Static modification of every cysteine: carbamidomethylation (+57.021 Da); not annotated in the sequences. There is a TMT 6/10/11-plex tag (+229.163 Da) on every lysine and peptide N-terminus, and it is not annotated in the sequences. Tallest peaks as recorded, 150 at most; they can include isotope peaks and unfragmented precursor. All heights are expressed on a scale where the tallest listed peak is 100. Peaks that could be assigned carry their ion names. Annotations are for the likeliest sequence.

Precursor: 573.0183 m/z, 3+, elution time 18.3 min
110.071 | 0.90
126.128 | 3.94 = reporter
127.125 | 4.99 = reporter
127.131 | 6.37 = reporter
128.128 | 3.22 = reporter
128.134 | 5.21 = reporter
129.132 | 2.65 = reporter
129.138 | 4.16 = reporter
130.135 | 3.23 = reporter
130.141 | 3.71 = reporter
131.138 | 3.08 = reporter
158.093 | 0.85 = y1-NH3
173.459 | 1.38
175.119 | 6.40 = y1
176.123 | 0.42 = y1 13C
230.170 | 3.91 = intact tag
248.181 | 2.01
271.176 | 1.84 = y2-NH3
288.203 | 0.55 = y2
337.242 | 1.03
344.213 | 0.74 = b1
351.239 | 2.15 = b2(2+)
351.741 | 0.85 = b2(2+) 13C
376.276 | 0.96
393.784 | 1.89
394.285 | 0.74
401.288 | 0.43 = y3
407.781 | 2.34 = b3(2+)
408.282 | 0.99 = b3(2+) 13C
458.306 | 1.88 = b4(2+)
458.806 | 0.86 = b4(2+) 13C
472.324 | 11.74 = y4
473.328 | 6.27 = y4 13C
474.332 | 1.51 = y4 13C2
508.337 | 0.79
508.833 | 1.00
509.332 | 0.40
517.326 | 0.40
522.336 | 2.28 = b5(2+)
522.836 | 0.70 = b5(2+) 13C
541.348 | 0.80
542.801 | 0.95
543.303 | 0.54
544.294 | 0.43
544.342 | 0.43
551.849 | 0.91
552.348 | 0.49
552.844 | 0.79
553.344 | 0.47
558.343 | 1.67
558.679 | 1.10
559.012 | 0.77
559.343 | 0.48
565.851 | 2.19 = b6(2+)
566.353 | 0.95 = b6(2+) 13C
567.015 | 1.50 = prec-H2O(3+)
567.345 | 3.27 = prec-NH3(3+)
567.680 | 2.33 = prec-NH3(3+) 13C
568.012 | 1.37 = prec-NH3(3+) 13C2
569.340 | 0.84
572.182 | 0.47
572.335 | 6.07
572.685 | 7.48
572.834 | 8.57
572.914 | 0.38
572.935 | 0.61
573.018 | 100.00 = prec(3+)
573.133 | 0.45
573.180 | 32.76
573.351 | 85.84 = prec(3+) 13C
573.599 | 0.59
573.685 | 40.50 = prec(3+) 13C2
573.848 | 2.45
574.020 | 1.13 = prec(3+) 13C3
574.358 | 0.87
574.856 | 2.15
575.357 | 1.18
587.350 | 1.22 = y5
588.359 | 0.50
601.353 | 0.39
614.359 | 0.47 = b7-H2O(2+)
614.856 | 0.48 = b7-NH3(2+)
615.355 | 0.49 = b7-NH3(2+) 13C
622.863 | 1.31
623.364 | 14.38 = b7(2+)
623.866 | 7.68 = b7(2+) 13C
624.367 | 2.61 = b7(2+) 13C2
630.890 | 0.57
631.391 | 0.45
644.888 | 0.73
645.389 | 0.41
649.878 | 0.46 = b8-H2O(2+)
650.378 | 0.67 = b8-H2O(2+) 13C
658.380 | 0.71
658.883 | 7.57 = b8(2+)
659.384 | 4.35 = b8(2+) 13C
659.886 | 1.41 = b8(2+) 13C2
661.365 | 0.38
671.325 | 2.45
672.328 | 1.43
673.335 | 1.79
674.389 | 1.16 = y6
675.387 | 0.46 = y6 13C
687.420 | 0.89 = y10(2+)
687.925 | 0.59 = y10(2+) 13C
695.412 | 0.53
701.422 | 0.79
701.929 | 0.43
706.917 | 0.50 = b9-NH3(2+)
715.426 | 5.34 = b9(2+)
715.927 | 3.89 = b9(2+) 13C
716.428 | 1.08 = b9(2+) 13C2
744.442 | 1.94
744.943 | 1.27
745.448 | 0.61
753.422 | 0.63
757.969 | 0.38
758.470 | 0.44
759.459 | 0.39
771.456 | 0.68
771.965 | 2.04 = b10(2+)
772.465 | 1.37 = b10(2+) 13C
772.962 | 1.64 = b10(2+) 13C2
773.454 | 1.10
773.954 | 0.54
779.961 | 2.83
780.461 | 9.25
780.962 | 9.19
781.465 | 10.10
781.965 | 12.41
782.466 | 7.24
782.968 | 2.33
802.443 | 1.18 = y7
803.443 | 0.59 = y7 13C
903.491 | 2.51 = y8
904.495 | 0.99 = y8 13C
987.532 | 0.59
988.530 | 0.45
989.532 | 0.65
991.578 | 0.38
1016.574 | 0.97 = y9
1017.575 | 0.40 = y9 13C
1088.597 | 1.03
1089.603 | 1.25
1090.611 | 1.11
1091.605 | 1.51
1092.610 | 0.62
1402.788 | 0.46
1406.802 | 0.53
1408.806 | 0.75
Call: NKITQSN(+0.98)AILR, probability 99%
PTMs: deamidation on N7
Chemical formula: C69[13C]8H135N19[15N]2O22
Theoretical neutral mass: 1716.0300 Da
Mass error: +1.8 ppm
Share of listed intensity explained: 70%
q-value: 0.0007
Protein: Glutathione S-transferase Mu 3 (GSTM3, P21266)
Residues: 72-82
Taxon: Homo sapiens
Order not fixed by the main ion series: none

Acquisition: The sample was prepared from Homo sapiens. Conditions of this sample: material: sperm from semen; clinical group: normal. Enzyme: trypsin. The fragmentation method was HCD, and the measurements were made on Orbitrap Fusion.